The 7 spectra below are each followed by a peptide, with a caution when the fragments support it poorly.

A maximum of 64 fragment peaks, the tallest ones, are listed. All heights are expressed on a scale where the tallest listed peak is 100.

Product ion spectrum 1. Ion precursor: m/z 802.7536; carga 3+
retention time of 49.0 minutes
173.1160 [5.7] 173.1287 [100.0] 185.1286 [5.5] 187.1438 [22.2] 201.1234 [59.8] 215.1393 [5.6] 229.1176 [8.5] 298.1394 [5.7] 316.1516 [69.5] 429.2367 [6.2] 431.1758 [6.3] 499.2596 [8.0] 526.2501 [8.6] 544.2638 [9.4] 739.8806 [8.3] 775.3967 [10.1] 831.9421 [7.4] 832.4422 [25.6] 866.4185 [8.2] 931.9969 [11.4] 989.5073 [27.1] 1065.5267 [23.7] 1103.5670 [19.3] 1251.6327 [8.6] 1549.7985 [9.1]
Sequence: SLDLDSIIAEVK(+57.02)AQYEDIAQK - 0.20 / SLDLDSIIAE(+57.02)VKAQYEDIAQK - 0.20 / other - 0.60
Identified fragments (best match):
m/z 866.42: y7
m/z 1065.53: y9
m/z 739.88: y12 2+
m/z 1549.80: y13
m/z 775.40: y13 2+
m/z 831.94: y14 2+
m/z 932.00: y16 2+
m/z 989.51: y17 2+
m/z 1103.57: y19 2+
m/z 201.12: b2
m/z 316.15: b3
m/z 429.24: b4
m/z 544.26: b5
m/z 298.14: b3-H2O
m/z 526.25: b5-H2O
m/z 173.13: a2
m/z 185.13: int(IA)
m/z 229.12: int(LD)
m/z 431.18: int(DLDS)

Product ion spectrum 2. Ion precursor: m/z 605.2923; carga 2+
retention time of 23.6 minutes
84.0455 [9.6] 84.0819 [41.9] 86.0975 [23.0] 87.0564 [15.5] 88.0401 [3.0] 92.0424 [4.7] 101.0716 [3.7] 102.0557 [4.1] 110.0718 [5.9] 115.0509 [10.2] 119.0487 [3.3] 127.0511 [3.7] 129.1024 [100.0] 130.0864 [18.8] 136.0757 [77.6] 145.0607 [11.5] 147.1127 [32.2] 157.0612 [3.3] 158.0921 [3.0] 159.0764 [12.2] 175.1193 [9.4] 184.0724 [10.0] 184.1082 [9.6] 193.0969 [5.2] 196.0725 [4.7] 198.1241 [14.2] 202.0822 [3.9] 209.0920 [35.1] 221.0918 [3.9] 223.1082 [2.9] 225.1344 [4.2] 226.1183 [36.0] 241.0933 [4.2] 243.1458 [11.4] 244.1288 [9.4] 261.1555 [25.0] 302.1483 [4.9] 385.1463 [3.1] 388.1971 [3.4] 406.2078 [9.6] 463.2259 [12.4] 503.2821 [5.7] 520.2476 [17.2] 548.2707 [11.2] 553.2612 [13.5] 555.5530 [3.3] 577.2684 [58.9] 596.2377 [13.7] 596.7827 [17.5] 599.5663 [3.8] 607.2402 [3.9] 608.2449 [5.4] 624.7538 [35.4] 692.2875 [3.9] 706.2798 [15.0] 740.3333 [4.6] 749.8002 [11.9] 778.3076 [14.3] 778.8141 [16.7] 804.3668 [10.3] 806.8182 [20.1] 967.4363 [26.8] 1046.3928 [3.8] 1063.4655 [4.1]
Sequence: NKYE(+57.02)DEINK - 0.50 / NKYED(+57.02)EINK - 0.25 / other - 0.25
Identified fragments (best match):
m/z 147.11: y1
m/z 261.16: y2
m/z 503.28: y4
m/z 804.37: y6
m/z 967.44: y7
m/z 548.27: y8 2+
m/z 243.15: b2
m/z 406.21: b3
m/z 1063.47: b8
m/z 129.10: y1-H2O
m/z 130.09: y1-NH3
m/z 244.13: y2-NH3
m/z 225.13: b2-H2O
m/z 226.12: b2-NH3
m/z 388.20: b3-H2O
m/z 87.06: a1
m/z 596.78: parent-NH3 2+
m/z 84.05: immonium E-H2O
m/z 84.08: immonium K-NH3
m/z 86.10: immonium L/I
m/z 88.04: immonium D
m/z 102.06: immonium E
m/z 136.08: immonium Y

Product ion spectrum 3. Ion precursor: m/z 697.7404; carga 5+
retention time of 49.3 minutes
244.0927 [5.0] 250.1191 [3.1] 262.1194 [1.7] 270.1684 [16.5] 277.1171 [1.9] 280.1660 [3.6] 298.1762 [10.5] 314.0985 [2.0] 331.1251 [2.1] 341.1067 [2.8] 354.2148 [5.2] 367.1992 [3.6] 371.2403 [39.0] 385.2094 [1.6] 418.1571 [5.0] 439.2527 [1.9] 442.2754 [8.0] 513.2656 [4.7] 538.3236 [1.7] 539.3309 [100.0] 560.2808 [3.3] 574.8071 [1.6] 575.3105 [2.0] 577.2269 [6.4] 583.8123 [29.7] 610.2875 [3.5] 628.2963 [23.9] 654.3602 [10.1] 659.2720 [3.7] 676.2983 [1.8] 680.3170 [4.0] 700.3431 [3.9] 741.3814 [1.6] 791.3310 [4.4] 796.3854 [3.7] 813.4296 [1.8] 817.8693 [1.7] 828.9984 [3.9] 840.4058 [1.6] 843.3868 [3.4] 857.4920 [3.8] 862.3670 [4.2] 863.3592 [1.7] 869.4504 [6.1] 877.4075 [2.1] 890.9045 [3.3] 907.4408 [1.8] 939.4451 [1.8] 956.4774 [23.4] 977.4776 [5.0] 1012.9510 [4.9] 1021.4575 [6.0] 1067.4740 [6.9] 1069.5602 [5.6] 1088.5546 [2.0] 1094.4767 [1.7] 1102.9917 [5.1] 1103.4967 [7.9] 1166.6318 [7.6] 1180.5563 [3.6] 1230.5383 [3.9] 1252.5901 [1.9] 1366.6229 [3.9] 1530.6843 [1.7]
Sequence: AFENDVDALC(+57.02)NLRDFFNYLPLSSQDPAPVR as its M+1 isotope - 0.99
Theoretical neutral mass: 3482.6565 Da
Bond coverage: 15 of 29
Source protein: Propionyl-CoA carboxylase beta chain, mitochondrial (PCCB, P05166)
Protein positions: 260-289
Residues whose order the peaks leave open: A1-D5, L9-F15, F16-N17, S23-Q24, P28-R30
Identified fragments:
m/z 371.24: y3
m/z 442.28: y4
m/z 539.33: y5
m/z 270.17: y5 2+
m/z 654.36: y6
m/z 869.45: y8
m/z 956.48: y9
m/z 1069.56: y10
m/z 1166.63: y11
m/z 583.81: y11 2+
m/z 577.23: b5
m/z 676.30: b6
m/z 791.33: b7
m/z 862.37: b8
m/z 890.90: b15 2+
m/z 1021.46: b17 2+
m/z 1102.99: b18 2+
m/z 354.21: y3-NH3
m/z 939.45: y9-NH3
m/z 574.81: y11-H2O 2+
m/z 659.27: b6-NH3
m/z 1012.95: b17-NH3 2+
m/z 1094.48: b18-NH3 2+
m/z 244.09: int(EN)
m/z 262.12: int(FN)
m/z 277.12: int(FE)
m/z 280.17: int(PLS-H2O)
m/z 298.18: int(PLS)
m/z 331.13: int(SQD)
m/z 385.21: int(PLSS)
m/z 418.16: int(SSQD)
m/z 513.27: int(PLSSQ)
m/z 628.30: int(PLSSQD)
m/z 575.31: y11-H2O 2+ isotope
m/z 1103.50: b18 2+ isotope

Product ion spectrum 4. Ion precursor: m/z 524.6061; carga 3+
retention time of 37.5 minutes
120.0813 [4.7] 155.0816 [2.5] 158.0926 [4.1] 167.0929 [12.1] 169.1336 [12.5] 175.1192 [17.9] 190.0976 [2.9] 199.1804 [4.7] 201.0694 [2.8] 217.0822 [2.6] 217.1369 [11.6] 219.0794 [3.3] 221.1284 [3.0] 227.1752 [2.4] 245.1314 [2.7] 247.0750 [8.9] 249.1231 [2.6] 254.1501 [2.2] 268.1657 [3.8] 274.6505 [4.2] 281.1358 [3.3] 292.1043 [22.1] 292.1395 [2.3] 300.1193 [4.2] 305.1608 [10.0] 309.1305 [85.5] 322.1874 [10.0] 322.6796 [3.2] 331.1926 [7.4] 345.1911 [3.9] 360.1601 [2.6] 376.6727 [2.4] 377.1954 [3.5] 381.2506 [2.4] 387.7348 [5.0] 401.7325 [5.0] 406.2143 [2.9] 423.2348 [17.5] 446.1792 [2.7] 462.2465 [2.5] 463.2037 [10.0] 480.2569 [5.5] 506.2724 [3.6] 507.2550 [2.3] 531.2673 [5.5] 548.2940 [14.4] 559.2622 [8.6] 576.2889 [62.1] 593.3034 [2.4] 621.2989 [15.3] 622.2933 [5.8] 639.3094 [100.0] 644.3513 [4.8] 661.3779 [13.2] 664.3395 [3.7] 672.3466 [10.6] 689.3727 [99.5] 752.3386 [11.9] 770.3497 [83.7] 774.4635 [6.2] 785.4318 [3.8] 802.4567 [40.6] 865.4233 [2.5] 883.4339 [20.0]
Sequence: NH(+57.02)PGLLLMDTTFR - 0.65 / (+57.02)-NHPGLLLMDTTFR - 0.10 / other - 0.25
Identified fragments (best match):
m/z 175.12: y1
m/z 322.19: y2
m/z 423.23: y3
m/z 639.31: y5
m/z 770.35: y6
m/z 883.43: y7
m/z 309.13: b2
m/z 463.20: b4
m/z 576.29: b5
m/z 689.37: b6
m/z 345.19: b6 2+
m/z 802.46: b7
m/z 401.73: b7 2+
m/z 158.09: y1-NH3
m/z 305.16: y2-NH3
m/z 506.27: y4-H2O
m/z 507.26: y4-NH3
m/z 621.30: y5-H2O
m/z 752.34: y6-H2O
m/z 376.67: y6-H2O 2+
m/z 865.42: y7-H2O
m/z 292.10: b2-NH3
m/z 446.18: b4-NH3
m/z 559.26: b5-NH3
m/z 672.35: b6-NH3
m/z 785.43: b7-NH3
m/z 281.14: a2
m/z 548.29: a5
m/z 661.38: a6
m/z 774.46: a7
m/z 155.08: int(PG)
m/z 199.18: int(LL-CO)
m/z 217.08: int(DT)
m/z 217.14: int(LM-CO)
m/z 219.08: int(MD-CO)
m/z 221.13: int(TF-CO)
m/z 227.18: int(LL)
m/z 245.13: int(LM)
m/z 247.08: int(MD)
m/z 249.12: int(TF)
m/z 268.17: int(PGL)
m/z 292.14: int(H(+57.02)P)
m/z 360.16: int(LMD)
m/z 381.25: int(PGLL)
m/z 462.25: int(H(+57.02)PGL)
m/z 120.08: immonium F

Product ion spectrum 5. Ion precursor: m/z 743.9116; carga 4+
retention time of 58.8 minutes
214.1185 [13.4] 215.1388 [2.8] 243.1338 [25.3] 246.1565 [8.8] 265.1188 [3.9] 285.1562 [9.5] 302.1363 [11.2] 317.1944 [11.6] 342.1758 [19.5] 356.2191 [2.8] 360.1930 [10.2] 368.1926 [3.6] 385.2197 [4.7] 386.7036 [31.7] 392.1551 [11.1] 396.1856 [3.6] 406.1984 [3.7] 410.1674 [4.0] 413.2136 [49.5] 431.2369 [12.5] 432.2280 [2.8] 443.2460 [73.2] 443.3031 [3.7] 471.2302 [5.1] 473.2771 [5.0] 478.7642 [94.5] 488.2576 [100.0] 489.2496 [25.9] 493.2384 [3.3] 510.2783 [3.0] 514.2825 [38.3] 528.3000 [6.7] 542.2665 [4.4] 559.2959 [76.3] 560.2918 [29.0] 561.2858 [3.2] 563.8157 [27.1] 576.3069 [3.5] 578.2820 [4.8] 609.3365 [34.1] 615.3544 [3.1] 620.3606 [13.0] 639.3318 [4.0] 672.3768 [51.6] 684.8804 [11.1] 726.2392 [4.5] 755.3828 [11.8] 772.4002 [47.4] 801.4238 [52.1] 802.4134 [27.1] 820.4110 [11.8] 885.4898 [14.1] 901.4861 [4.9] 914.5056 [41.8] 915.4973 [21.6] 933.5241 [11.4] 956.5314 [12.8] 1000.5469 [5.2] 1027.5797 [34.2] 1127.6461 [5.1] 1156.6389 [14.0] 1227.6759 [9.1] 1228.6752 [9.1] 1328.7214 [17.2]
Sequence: (+57.02)-VGAGAPVYLAAVLEYLTAEILELAGNAAR - 0.60 / other - 0.40
Identified fragments:
m/z 246.16: y2
m/z 317.19: y3
m/z 431.24: y4
m/z 488.26: y5
m/z 559.30: y6
m/z 672.38: y7
m/z 801.42: y8
m/z 914.51: y9
m/z 1027.58: y10
m/z 1156.64: y11
m/z 1227.68: y12
m/z 1328.72: y13
m/z 214.12: b2
m/z 285.16: b3
m/z 342.18: b4
m/z 413.21: b5
m/z 609.34: b7
m/z 772.40: b8
m/z 885.49: b9
m/z 956.53: b10
m/z 471.23: y5-NH3
m/z 542.27: y6-NH3
m/z 915.50: y17-NH3 2+
m/z 1000.55: y19-NH3 2+
m/z 385.22: a5
m/z 215.14: int(LT)
m/z 243.13: int(LE)
m/z 302.14: int(TAE)
m/z 356.22: int(EIL)
m/z 360.19: int(PVY)
m/z 406.20: int(LEY)
m/z 473.28: int(PVYL)
m/z 615.35: int(PVYLAA)
m/z 1228.68: y12 isotope

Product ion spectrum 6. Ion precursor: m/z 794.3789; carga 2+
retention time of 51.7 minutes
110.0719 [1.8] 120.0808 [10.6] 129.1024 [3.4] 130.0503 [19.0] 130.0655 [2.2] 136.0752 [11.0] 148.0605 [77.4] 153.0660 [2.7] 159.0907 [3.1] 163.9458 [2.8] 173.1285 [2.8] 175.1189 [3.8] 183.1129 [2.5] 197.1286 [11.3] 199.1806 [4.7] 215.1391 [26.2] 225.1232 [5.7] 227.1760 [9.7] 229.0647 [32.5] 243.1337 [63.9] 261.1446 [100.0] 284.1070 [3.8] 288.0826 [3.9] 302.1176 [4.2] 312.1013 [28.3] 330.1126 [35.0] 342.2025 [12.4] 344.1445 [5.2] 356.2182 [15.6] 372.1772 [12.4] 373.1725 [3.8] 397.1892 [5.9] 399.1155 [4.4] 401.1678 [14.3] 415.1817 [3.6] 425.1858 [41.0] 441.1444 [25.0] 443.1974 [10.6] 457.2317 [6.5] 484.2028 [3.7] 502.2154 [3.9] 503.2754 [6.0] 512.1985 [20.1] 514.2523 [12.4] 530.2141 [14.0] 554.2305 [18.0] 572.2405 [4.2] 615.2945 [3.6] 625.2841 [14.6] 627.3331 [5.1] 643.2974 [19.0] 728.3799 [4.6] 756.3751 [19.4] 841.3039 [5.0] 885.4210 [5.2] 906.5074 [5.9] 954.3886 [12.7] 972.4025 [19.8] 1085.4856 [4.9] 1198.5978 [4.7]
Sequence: D(-18.01)MTLEGDDLILEIE - 0.85 / other - 0.15
Theoretical neutral mass: 1586.7386 Da
Error: +3.0 ppm
Bond coverage: 8 of 13
Source protein: Pyruvate carboxylase, mitochondrial (PC, P11498)
Protein positions: 1165-1178
Residues whose order the peaks leave open: D1-M2, G6-L9, L11-E12
Identified fragments:
m/z 148.06: y1
m/z 261.14: y2
m/z 503.28: y4
m/z 229.06: b2
m/z 330.11: b3
m/z 443.20: b4
m/z 572.24: b5
m/z 972.40: b9
m/z 1085.49: b10
m/z 130.05: y1-H2O
m/z 243.13: y2-H2O
m/z 372.18: y3-H2O
m/z 312.10: b3-H2O
m/z 425.19: b4-H2O
m/z 554.23: b5-H2O
m/z 841.30: b8-H2O
m/z 954.39: b9-H2O
m/z 302.12: a3
m/z 197.13: int(TL-H2O)
m/z 199.18: int(LI-CO)
m/z 215.14: int(TL)
m/z 227.18: int(LI)
m/z 288.08: int(GDD)
m/z 342.20: int(DLI)
m/z 344.14: int(DDL)
m/z 356.22: int(ILE)
m/z 401.17: int(GDDL)
m/z 415.18: int(LEGD)
m/z 457.23: int(DDLI)

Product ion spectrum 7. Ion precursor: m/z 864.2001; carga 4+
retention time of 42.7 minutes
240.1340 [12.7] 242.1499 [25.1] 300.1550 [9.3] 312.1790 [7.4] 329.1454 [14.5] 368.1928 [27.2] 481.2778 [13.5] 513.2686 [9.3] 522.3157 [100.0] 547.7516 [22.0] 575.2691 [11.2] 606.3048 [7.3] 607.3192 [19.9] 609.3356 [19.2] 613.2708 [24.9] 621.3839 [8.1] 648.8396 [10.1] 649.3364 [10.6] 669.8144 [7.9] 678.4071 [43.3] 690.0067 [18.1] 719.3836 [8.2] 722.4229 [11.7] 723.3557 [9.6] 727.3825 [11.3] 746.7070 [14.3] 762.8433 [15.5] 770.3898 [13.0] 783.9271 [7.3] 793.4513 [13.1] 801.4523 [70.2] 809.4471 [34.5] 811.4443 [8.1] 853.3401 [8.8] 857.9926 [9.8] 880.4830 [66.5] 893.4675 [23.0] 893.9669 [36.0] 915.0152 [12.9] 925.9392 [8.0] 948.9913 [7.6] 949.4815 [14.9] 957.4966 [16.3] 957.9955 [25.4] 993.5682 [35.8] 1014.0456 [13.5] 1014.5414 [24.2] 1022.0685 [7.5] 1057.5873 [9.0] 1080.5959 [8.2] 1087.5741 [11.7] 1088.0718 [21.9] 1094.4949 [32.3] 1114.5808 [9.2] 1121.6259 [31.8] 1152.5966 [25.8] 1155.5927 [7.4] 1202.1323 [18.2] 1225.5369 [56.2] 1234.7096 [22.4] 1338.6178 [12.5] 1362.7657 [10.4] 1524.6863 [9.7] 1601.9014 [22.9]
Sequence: LQVEHPC(+57.02)TEMIADVNLPAAQLQIAMGVPLHR as its M+2 isotope - 0.99
Theoretical neutral mass: 3450.7574 Da
Bond coverage: 20 of 30
Source protein: Acetyl-CoA carboxylase 2 (ACACB, O00763)
Protein positions: 585-615
Residues whose order the peaks leave open: L1-Q2, V3-H5, P6-E9, P17-A19, P28-L29, H30-R31
Identified fragments:
m/z 312.18: y2
m/z 522.32: y4
m/z 621.38: y5
m/z 678.41: y6
m/z 809.45: y7
m/z 880.48: y8
m/z 993.57: y9
m/z 1121.63: y10
m/z 1234.71: y11
m/z 1362.77: y12
m/z 1601.90: y15
m/z 801.45: y15 2+
m/z 857.99: y16 2+
m/z 915.02: y17 2+
m/z 1022.07: y19 2+
m/z 1057.59: y20 2+
m/z 242.15: b2
m/z 607.32: b5
m/z 1094.49: b9
m/z 547.75: b9 2+
m/z 1225.54: b10
m/z 613.27: b10 2+
m/z 1338.62: b11
m/z 669.81: b11 2+
m/z 1524.69: b13
m/z 762.84: b13 2+
m/z 925.94: b16 2+
m/z 240.13: int(PAA)
m/z 300.16: int(IAD)
m/z 329.15: int(DVN)
m/z 368.19: int(PAAQ)
m/z 481.28: int(PAAQL)
m/z 609.34: int(PAAQLQ)

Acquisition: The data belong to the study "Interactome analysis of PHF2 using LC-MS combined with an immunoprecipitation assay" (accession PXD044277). Sample: Homo sapiens. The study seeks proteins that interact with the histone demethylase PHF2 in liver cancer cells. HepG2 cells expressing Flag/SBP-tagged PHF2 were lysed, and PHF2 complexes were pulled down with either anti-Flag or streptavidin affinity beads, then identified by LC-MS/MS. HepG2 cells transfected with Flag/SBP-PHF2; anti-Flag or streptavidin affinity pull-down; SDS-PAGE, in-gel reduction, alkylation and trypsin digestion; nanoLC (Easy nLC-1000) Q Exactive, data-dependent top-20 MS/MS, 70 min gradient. Sample conditions: strain: HepG2; material: cells; genotype: overexpression of Flag/SBP-tagged PHF2; extract: streptavidin affinity pull-down; treatment: bait: Flag/SBP-PHF2. The protease used was trypsin. Instrument: Q Exactive (fragmentation by HCD).